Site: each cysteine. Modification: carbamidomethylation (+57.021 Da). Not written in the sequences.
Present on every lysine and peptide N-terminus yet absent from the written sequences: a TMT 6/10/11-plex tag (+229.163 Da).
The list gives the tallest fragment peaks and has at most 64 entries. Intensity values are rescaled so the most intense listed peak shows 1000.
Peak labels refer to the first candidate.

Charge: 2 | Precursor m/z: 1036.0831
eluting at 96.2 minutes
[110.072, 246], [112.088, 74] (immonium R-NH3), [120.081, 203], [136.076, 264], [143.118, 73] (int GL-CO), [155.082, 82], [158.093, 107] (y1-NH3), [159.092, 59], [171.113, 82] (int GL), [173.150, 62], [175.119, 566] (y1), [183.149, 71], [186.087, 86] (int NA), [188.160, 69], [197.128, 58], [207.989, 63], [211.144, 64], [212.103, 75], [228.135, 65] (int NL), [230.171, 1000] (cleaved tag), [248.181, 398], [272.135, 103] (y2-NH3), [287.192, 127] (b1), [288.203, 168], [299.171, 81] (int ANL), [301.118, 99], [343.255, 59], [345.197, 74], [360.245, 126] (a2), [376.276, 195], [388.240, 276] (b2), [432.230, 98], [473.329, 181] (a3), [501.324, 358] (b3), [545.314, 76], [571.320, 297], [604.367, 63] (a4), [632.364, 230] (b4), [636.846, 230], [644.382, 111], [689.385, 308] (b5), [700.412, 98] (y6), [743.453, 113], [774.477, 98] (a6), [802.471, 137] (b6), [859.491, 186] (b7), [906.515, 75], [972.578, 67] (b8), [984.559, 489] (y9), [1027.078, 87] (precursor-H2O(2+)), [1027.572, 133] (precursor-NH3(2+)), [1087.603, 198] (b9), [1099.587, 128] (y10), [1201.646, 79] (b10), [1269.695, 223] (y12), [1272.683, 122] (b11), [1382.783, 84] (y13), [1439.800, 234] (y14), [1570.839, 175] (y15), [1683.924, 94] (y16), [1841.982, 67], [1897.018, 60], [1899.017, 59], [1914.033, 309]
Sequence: GTLMGLGIDNAVANLLNR [99%]
Modified residues: only the fixed ones; Molecular formula: C86[13C]4H156N25[15N]O27S; Matched intensity: 63%; Source protein: Type 2 NADH dehydrogenase (Synpcc7942_0198, Q31RT9); Taxon: Synechococcus elongatus; Precursor neutral mass: 2070.152 Da; Residues whose order the peaks leave open: A13-N17

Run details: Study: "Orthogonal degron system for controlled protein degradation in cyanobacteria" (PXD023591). In terms of species, the sample is from Synechococcus elongatus PCC 7942 = FACHB-805. Acetone precipitation, TFE-assisted reduction/alkylation, trypsin/LysC digestion, C18 StageTip cleanup, TMT labelling and pooling; nanoLC C18 125-min gradient on Q Exactive HF-X, top-15 HCD DDA. The sample: strain: PCC 7942; method: TMT labelling, nanoLC-MS/MS Q Exactive HF-X, HCD DDA; mixed conditions: uninduced, 2 h induced, 4 h induced degron system (3 replicates each). Protein digestion was performed with trypsin.